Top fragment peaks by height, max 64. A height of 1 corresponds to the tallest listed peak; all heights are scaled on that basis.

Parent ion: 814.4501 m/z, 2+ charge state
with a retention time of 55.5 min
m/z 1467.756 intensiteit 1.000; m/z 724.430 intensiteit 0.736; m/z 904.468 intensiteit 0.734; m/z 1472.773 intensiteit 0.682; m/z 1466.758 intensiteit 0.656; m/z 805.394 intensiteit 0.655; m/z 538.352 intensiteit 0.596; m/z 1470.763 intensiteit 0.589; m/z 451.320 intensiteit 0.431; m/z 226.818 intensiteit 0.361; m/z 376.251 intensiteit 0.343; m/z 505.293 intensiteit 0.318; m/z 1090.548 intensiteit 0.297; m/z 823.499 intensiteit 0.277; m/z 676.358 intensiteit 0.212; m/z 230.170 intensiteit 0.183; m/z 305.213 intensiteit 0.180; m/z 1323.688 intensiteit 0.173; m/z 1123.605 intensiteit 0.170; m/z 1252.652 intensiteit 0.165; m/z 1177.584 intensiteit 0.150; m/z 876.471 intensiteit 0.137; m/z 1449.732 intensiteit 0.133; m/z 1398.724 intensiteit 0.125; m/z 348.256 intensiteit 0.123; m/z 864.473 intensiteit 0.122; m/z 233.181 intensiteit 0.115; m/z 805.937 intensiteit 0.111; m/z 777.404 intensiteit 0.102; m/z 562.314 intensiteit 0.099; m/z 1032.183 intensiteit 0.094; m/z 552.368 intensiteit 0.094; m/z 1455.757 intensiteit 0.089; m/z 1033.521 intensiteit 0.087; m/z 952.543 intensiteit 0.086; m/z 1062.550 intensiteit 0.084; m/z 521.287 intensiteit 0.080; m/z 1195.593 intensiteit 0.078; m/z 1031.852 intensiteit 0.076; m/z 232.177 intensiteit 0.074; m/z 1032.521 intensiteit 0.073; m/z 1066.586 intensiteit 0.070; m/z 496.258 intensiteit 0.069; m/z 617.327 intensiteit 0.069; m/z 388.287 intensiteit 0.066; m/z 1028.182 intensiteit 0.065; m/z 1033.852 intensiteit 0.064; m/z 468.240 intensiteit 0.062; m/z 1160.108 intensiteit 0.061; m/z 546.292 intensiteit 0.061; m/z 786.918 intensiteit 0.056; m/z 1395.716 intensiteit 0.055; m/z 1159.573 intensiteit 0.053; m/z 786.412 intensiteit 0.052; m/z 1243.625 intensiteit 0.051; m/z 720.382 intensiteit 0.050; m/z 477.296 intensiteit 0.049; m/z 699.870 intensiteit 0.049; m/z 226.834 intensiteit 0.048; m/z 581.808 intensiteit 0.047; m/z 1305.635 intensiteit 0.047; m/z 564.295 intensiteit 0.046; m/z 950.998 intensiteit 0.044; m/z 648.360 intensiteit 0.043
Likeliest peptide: [TMTpro]-AEGNEVWSK[TMTpro] [near certain, 99%]
Modified residues: a TMTpro tag on the N-terminus and a TMTpro tag on K9; Formula: C60[13C]14H116N14[15N]4O22; Precursor error: -0.4 ppm; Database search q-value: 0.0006; From protein: Uncharacterized protein (Bd2680, Q6MJT8); Organism: Bdellovibrio bacteriovorus; Order not shown by the fragments: none
Annotated peaks:
m/z 1467.756 intensiteit 1.000 "unknown"; m/z 724.430 intensiteit 0.736 "y(3)+"; m/z 904.468 intensiteit 0.734 "b(6)+"; m/z 1472.773 intensiteit 0.682 "unknown"; m/z 1466.758 intensiteit 0.656 "unknown"; m/z 805.394 intensiteit 0.655 "b(5)+"; m/z 538.352 intensiteit 0.596 "y(2)+"; m/z 1470.763 intensiteit 0.589 "unknown"; m/z 451.320 intensiteit 0.431 "y(1)+"; m/z 226.818 intensiteit 0.361 "unknown"; m/z 376.251 intensiteit 0.343 "b(1)+"; m/z 505.293 intensiteit 0.318 "b(2)+"; m/z 1090.548 intensiteit 0.297 "b(7)+"; m/z 823.499 intensiteit 0.277 "y(4)+"; m/z 676.358 intensiteit 0.212 "b(4)+"; m/z 230.170 intensiteit 0.183 "unknown"; m/z 305.213 intensiteit 0.180 "tag ion"; m/z 1323.688 intensiteit 0.173 "unknown"; m/z 1123.605 intensiteit 0.170 "y(7)+"; m/z 1252.652 intensiteit 0.165 "y(8)+"; m/z 1177.584 intensiteit 0.150 "b(8)+"; m/z 876.471 intensiteit 0.137 "a(6)+"; m/z 1449.732 intensiteit 0.133 "unknown"; m/z 1398.724 intensiteit 0.125 "unknown"; m/z 348.256 intensiteit 0.123 "a(1)+"; m/z 864.473 intensiteit 0.122 "unknown"; m/z 233.181 intensiteit 0.115 "unknown"; m/z 805.937 intensiteit 0.111 "precursor-NH3++"; m/z 777.404 intensiteit 0.102 "a(5)+"; m/z 562.314 intensiteit 0.099 "b(3)+"; m/z 1032.183 intensiteit 0.094 "unknown"; m/z 552.368 intensiteit 0.094 "unknown"; m/z 1455.757 intensiteit 0.089 "unknown"; m/z 1033.521 intensiteit 0.087 "unknown"; m/z 952.543 intensiteit 0.086 "y(5)+"; m/z 1062.550 intensiteit 0.084 "a(7)+"; m/z 521.287 intensiteit 0.080 "unknown"; m/z 1195.593 intensiteit 0.078 "unknown"; m/z 1031.852 intensiteit 0.076 "unknown"; m/z 232.177 intensiteit 0.074 "unknown"; m/z 1032.521 intensiteit 0.073 "unknown"; m/z 1066.586 intensiteit 0.070 "y(6)+"; m/z 496.258 intensiteit 0.069 "unknown"; m/z 617.327 intensiteit 0.069 "unknown"; m/z 388.287 intensiteit 0.066 "unknown"; m/z 1028.182 intensiteit 0.065 "unknown"; m/z 1033.852 intensiteit 0.064 "unknown"; m/z 468.240 intensiteit 0.062 "unknown"; m/z 1160.108 intensiteit 0.061 "unknown"; m/z 546.292 intensiteit 0.061 "unknown"; m/z 786.918 intensiteit 0.056 "unknown"; m/z 1395.716 intensiteit 0.055 "unknown"; m/z 1159.573 intensiteit 0.053 "b(8)-H2O+"; m/z 786.412 intensiteit 0.052 "unknown"; m/z 1243.625 intensiteit 0.051 "unknown"; m/z 720.382 intensiteit 0.050 "unknown"; m/z 477.296 intensiteit 0.049 "a(2)+"; m/z 699.870 intensiteit 0.049 "unknown"; m/z 226.834 intensiteit 0.048 "unknown"; m/z 581.808 intensiteit 0.047 "unknown"; m/z 1305.635 intensiteit 0.047 "unknown"; m/z 564.295 intensiteit 0.046 "unknown"; m/z 950.998 intensiteit 0.044 "unknown"; m/z 648.360 intensiteit 0.043 "a(4)+"

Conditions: Sample origin: Bdellovibrio bacteriovorus HD100. The sample: strain: HD100 and K-12 MG1655; material: cell pellet; genotype: wild type; medium: Ca/HEPES buffer. Protease for the digest: trypsin. Spectra were acquired on Orbitrap Fusion Lumos.